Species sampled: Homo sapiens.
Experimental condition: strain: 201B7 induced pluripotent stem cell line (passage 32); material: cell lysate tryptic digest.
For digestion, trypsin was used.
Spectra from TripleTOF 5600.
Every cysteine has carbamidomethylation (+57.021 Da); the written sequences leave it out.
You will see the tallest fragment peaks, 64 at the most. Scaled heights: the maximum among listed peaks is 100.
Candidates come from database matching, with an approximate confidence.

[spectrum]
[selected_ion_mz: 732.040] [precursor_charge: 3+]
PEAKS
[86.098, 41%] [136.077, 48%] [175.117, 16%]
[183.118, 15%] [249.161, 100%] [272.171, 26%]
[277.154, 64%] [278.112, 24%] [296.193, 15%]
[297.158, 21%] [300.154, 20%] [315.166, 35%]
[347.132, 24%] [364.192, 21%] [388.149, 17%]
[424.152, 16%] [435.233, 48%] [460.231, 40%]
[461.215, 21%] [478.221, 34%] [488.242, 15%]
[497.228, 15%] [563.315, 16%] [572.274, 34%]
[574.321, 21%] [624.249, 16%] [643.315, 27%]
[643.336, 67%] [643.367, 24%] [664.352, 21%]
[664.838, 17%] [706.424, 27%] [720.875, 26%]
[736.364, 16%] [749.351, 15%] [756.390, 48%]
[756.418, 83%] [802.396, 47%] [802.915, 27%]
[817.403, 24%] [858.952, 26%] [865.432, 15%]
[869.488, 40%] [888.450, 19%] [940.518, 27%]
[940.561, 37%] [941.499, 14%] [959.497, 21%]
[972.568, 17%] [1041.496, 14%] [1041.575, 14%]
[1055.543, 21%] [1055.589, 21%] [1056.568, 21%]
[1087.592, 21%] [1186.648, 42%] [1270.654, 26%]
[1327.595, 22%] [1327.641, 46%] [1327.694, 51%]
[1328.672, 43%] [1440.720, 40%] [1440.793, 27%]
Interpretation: IYNSIYIGSQDALIAHYPR - 0.99
Molecular formula: C101H152N26O29; Calculated monoisotopic mass: 2193.1219 Da; Intensity explained: 48%; Backbone bonds with an ion: 13 of 18; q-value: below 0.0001; Protein match: Splicing factor 3B subunit 1 (SF3B1, O75533); Residues: 1268-1286; Neutral mass: 2193.098 Da; Order not fixed by the main ion series: I1-Y2, N3-S4, I5-Y6, S9-Q10, A15-H16
Identified fragments:
m/z 86.098: imm. L/I
m/z 136.077: imm. Y
m/z 175.117: y1
m/z 249.161: a2
m/z 272.171: y2
m/z 277.154: b2
m/z 278.112: internal-YN
m/z 300.154: internal-DAL
m/z 315.166: internal-NSI
m/z 435.233: y3
m/z 478.221: b4
m/z 643.336: y5
m/z 664.352: y12++
m/z 720.875: y13++
m/z 736.364: b6-H2O
m/z 756.418: y6
m/z 858.952: y15++
m/z 869.488: y7
m/z 940.518: y8
m/z 959.497: y17++
m/z 1055.543: y9
m/z 1270.654: y11
m/z 1327.694: y12